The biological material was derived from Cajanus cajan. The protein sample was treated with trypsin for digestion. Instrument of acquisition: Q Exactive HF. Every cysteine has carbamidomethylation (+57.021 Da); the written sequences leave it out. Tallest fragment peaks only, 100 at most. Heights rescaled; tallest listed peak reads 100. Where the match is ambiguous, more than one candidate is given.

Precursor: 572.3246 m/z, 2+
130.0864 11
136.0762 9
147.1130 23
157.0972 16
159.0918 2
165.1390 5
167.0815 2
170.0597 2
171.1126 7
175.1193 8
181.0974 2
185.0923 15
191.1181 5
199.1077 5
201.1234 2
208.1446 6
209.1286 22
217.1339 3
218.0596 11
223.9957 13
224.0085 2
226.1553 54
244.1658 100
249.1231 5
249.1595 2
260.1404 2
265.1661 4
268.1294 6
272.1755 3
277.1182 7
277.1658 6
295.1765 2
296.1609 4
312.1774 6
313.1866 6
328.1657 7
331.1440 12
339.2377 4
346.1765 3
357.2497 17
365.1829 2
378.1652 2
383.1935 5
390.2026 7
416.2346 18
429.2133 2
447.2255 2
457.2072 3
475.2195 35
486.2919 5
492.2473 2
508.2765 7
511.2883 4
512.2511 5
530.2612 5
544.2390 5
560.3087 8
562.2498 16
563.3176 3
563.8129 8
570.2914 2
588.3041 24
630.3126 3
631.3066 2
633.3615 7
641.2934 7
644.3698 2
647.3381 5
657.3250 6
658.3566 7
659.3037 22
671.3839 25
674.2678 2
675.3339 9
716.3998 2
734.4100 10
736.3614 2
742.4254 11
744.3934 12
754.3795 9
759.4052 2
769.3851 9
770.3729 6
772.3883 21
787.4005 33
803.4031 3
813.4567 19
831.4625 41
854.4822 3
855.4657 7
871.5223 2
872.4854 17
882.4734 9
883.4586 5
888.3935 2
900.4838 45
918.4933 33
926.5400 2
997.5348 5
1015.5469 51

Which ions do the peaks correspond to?
147.11 (y1), 244.17 (y2), 357.25 (y3), 486.29 (y4), 633.36 (y5), 734.41 (y6), 831.46 (y7), 416.23 (y7(2+)), 918.49 (y8), 1015.55 (y9), 508.28 (y9(2+)), 226.16 (b2), 313.19 (b3), 511.29 (b5), 658.36 (b6), 787.40 (b7), 900.48 (b8), 997.53 (b9), 130.09 (y1-NH3), 339.24 (y3-H2O), 716.40 (y6-H2O), 813.46 (y7-H2O), 208.14 (b2-H2O), 209.13 (b2-NH3), 295.18 (b3-H2O), 296.16 (b3-NH3), 769.39 (b7-H2O), 770.37 (b7-NH3), 882.47 (b8-H2O), 883.46 (b8-NH3), 759.41 (a7), 872.49 (a8), 563.32 (prec-H2O(2+)), 563.81 (prec-NH3(2+)), 157.10 (PS-CO internal), 167.08 (PS-H2O internal), 171.11 (PT-CO internal), 181.10 (PT-H2O internal), 185.09 (PS internal), 199.11 (PT internal), 249.12 (TF internal), 277.12 (FE internal), 328.17 (PTF-H2O internal), 346.18 (PTF internal), 378.17 (TFE internal), 383.19 (PSPT internal), 390.20 (FEL internal), 475.22 (PTFE internal), 530.26 (PSPTF internal), 588.30 (PTFEL internal), 659.30 (PSPTFE internal)

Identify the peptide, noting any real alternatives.
1. KPSPTFELPK [99%]